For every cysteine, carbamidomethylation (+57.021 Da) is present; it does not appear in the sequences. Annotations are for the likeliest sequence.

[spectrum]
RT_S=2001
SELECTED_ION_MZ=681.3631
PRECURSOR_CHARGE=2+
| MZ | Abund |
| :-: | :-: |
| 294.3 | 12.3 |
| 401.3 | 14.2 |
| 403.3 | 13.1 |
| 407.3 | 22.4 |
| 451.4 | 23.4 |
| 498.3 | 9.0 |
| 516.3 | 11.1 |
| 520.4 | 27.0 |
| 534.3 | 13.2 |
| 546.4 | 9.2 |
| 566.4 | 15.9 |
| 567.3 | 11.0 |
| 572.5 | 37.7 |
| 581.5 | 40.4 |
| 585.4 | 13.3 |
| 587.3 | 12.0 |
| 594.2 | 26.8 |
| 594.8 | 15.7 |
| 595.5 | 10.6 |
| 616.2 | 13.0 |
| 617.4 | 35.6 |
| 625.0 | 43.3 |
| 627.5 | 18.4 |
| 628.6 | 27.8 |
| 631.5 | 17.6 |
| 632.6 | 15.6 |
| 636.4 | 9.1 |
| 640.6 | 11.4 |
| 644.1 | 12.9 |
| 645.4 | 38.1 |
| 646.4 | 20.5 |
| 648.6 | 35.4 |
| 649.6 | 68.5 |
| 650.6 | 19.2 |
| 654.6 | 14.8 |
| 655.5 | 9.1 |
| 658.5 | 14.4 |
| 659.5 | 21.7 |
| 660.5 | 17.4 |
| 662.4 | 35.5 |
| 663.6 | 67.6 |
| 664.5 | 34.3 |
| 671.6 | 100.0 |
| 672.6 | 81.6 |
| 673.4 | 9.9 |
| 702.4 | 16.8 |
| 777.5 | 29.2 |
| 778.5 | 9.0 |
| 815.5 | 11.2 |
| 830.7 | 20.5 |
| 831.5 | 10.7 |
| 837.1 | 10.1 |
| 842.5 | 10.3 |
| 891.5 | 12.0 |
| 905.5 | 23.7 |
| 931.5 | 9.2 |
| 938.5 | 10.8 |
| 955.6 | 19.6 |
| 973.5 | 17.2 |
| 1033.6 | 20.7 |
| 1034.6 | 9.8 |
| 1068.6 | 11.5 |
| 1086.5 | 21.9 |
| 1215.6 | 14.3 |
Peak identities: {"294.3": "y2", "407.3": "y3", "520.4": "y4", "648.6": "y5", "777.5": "y6", "905.5": "y7", "1033.6": "y8", "581.5": "y9++", "625.0": "y10++", "585.4": "b5", "842.5": "b7", "955.6": "b8", "1068.6": "b9", "1215.6": "b10", "938.5": "b8-NH3", "778.5": "y6 iso1", "1034.6": "y8 iso1"}
Rank 1: ISQQQEQLLM[Oxidation]K (90%)
PTMs: oxidation on M10; Matched intensity: 25%; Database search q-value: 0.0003; From protein: Calmodulin-regulated spectrin-associated protein 1 (Camsap1, A2AHC3); Precursor neutral mass: 1360.712 Da; Order not shown by the fragments: none

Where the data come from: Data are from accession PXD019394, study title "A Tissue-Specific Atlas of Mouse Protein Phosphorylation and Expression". Organism(s): Mus musculus. Experimental condition: run type: fraction series; material: brain; extract: whole proteome, in-gel tryptic digest; fraction: 3. The peptides result from digestion with trypsin. Peptides were fragmented with CID and the spectra were recorded on LTQ Orbitrap. Fragment masses are of low resolution, good to about 0.5 m/z.